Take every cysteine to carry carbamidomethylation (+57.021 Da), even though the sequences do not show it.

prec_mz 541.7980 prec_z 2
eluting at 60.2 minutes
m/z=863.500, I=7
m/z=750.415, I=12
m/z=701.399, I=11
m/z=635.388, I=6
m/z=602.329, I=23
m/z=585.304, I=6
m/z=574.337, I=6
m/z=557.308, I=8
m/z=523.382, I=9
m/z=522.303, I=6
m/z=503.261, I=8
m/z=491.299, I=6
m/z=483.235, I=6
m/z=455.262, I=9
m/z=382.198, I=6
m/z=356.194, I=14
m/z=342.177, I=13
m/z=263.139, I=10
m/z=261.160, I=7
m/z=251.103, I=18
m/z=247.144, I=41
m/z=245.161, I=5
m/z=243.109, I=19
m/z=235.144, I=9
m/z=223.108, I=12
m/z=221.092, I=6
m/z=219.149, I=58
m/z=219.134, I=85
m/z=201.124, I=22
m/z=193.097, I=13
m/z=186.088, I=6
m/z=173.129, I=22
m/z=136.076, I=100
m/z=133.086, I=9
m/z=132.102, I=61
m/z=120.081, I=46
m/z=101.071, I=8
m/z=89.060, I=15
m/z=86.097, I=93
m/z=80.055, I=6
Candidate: VFLGGQVYSL
Certainty: 0.99
Modified residues: none; Formula: C52H79N11O14; Backbone bonds with an ion: 5 of 9; From protein: Slr1557 protein (slr1557, P74588); Residues: 360-369; Organism: Synechocystis sp.; Order not fixed by the main ion series: V1-F2, L3-Q6
Ions assigned: 86.097 is immonium L/I, 101.071 is immonium Q, 120.081 is immonium F, 132.102 is y1, 136.076 is immonium Y, 186.088 is internal GQ, 201.124 is y2-H2O, 219.134 is y2, 219.149 is a2, 223.108 is internal YS-CO, 235.144 is internal VY-CO, 243.109 is internal GGQ, 247.144 is b2, 251.103 is internal YS, 261.160 is internal FL, 263.139 is internal VY, 342.177 is internal GGQV, 356.194 is internal LGGQ, 382.198 is y3, 574.337 is a6, 585.304 is b6-NH3, 602.329 is b6, 701.399 is b7
Apparently also in the isolation window: GYLDLFLSR, 2+, precursor 542.29. Ions: 221.092 is b2, 522.303 is y4, 635.388 is y5, 750.415 is y6, 863.500 is y7

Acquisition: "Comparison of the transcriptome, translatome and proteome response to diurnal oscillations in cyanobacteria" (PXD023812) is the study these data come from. The specimen is from Synechocystis sp. PCC 6803 substr. GT-I. Recorded for this sample: strain: PCC 6803 substrain GT-I; material: cells; medium: BG-11; setting: turbidostat photobioreactor, artificial day-night light regime, 7% CO2. Enzymatic digestion was performed using trypsin. Which instrument and fragmentation? Q Exactive HF and HCD.